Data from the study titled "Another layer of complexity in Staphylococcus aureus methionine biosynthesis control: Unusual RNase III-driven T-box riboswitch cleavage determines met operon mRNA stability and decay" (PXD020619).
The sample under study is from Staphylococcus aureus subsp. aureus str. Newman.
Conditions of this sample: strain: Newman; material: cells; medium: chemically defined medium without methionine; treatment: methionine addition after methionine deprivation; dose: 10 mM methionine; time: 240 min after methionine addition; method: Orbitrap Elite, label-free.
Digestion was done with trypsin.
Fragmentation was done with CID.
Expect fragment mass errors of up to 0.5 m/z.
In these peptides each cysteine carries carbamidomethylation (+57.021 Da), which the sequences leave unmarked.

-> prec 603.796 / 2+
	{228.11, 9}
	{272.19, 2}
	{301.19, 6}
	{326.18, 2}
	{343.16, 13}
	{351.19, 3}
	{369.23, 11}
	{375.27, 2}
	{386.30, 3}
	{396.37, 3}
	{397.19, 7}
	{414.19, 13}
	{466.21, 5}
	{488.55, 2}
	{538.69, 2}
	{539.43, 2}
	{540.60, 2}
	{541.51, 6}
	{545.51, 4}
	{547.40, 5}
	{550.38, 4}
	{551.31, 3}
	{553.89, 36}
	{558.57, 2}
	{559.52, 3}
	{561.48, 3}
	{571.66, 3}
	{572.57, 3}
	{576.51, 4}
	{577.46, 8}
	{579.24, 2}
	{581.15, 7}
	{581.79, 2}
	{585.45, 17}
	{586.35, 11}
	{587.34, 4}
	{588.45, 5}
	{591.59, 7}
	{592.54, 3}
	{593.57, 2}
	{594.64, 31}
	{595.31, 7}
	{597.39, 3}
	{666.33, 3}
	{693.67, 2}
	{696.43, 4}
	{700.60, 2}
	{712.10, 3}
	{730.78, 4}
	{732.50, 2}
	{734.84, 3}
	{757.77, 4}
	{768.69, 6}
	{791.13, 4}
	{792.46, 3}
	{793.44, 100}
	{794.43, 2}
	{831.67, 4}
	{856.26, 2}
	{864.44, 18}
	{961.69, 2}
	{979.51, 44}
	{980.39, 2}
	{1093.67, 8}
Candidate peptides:
1) INDAPVMDGFK (firm)
Modified residues: none; Chemical formula: C53H83N13O17S; Monoisotopic mass: 1205.5751 Da; Share of listed intensity explained: 53%; Bonds covered: 7 of 10; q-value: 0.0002; Taxon: Staphylococcus aureus; Measured neutral mass: 1205.577 Da; Residues whose order the peaks leave open: V6-M7, G9-K11
Peak labels:
- b2, 228.11
- b3-NH3, 326.18
- b3, 343.16
- y3, 351.19
- a4, 386.30
- b4, 414.19
- y4, 466.21
- y5-H2O, 579.24
- parent-H2O^2, 594.64
- y6, 696.43
- y7, 793.44
- y7 isotope, 794.43
- y8, 864.44
- y9, 979.51
- y9 isotope, 980.39
- y10, 1093.67